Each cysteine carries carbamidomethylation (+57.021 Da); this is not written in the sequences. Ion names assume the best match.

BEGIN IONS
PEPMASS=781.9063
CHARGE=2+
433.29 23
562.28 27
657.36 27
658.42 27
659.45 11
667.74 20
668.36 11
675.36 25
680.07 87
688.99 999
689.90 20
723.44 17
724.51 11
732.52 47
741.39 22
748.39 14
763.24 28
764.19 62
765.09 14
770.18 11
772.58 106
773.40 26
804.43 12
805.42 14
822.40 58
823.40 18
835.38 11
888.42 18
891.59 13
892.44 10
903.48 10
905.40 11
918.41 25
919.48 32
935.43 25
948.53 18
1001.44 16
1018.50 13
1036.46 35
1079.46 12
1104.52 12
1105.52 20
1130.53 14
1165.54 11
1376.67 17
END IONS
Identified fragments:
y4: 433.29
y5 +E: 562.28
y6 +L: 675.36
y7 +F: 822.40
y8 +L: 935.43
y9 +T: 1036.46
y12++ +PNE: 688.99
y13++ +S: 732.52
b7: 741.39
b8 +F: 888.42
b10 +LE: 1130.53
y6-H2O: 657.36
y8-NH3: 918.41
y12-H2O++: 680.07
p-H2O++: 772.58
y7 isotope: 823.40
Top hit: VSPNETLFLEATNK, probability 0.99
Calculated mass: 1561.7988 Da; Intensity explained: 76%; Bond coverage: 8 of 13; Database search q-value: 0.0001; Order not shown by the fragments: P3-E5, A11-K14

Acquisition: The specimen is from Magallana gigas. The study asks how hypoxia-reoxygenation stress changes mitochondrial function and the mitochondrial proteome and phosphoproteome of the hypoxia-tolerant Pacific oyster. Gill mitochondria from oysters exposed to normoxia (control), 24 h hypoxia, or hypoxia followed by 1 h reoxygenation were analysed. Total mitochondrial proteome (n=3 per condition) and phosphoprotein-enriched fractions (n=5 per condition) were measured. The sample: material: gill mitochondria; extract: phosphoprotein-enriched mitochondrial proteins. The proteins had been digested by trypsin. Fragment masses are of low resolution, good to about 0.5 m/z.